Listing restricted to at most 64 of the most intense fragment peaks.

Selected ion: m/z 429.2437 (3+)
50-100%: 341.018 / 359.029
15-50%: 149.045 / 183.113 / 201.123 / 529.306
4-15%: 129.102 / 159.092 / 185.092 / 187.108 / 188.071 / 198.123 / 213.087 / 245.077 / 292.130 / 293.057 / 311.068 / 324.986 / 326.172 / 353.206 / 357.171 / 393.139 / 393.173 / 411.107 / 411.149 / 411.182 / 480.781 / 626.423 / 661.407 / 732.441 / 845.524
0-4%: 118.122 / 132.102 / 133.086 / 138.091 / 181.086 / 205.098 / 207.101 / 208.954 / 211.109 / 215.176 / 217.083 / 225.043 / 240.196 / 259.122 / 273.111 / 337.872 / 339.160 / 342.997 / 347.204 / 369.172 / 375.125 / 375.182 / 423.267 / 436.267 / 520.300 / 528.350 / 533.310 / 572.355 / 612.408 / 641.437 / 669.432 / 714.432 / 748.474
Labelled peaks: {"205.098": "y1+ +W", "292.130": "y2+ +S", "533.310": "y4+ +KL", "661.407": "y5+ +K", "732.441": "y6+ +A", "845.524": "y7+ +I", "423.267": "y7++", "480.781": "y8++ +D", "529.306": "y9++ +P", "353.206": "y9+++", "326.172": "b3+ +EVP", "714.432": "y6-H2O+", "520.300": "y9-H2O++", "211.109": "b2-H2O+", "201.123": "a2+", "159.092": "immonium W"}
Candidates, best first:
- EVPDIAKKLSW (confidence 0.99)
Modified residues: none | Error: +1.2 ppm | From protein: Lysine-specific demethylase 7A (KDM7A, Q6ZMT4) | Protein positions: 240-250 | Protein's organism: Homo sapiens

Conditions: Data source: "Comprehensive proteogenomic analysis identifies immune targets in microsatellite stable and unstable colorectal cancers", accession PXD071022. In terms of species, the sample is from Homo sapiens. Recorded for this sample: material: primary tumor tissue (large intestine); clinical group: colorectal adenocarcinoma; extract: HLA class I peptides (W6/32 immunoprecipitation). Note that the peptides were measured with no protease digestion. Note that the instrument was Orbitrap Ascend.